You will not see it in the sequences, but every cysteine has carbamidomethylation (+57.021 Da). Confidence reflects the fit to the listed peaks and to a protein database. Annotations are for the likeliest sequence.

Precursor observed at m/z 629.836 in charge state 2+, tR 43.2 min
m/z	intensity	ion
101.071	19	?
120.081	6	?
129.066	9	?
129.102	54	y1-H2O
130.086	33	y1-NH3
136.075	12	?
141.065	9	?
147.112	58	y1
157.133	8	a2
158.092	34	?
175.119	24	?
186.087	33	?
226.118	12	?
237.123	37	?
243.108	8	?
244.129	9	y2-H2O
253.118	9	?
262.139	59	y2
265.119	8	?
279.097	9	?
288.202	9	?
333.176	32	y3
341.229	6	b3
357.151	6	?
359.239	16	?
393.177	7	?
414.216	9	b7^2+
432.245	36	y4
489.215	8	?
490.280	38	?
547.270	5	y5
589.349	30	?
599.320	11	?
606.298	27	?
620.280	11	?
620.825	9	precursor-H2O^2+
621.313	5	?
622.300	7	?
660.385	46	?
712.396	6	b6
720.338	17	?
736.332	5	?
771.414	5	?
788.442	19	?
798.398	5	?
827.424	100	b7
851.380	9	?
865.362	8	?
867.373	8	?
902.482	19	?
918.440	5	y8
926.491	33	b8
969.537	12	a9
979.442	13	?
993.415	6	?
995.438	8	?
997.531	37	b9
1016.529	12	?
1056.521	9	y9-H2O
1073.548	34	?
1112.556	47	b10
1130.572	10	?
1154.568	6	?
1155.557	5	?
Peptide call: ALREELDVADK [99%]
Mods: none; Theoretical neutral mass: 1257.6565 Da; Share of listed intensity explained: 47%; Bonds covered: 6 of 10; Measured neutral mass: 1257.657 Da
Probable co-eluting peptide: NAGNNQAVMALR [z=2] - y1 175.119, b2 186.087, b3 243.108, y2 288.202, b4 357.151, y3 359.239, y4 490.280, y5 589.349, y6 660.385, y7 788.442, y8 902.482, y9 1016.529, y10 1073.548

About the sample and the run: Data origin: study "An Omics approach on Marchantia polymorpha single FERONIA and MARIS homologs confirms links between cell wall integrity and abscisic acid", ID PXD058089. The sample was prepared from Marchantia polymorpha. Sample details: run type: fraction series; material: thallus with rhizoids; pooled conditions: Tak-1, Tak-2, Mpfer-1, Mpmri-1; extract: strong cation exchange fractionation; fraction: SCX fraction 7. Digestion protease: trypsin. Mass spectrometer: Q Exactive Plus. Fragmentation method: HCD.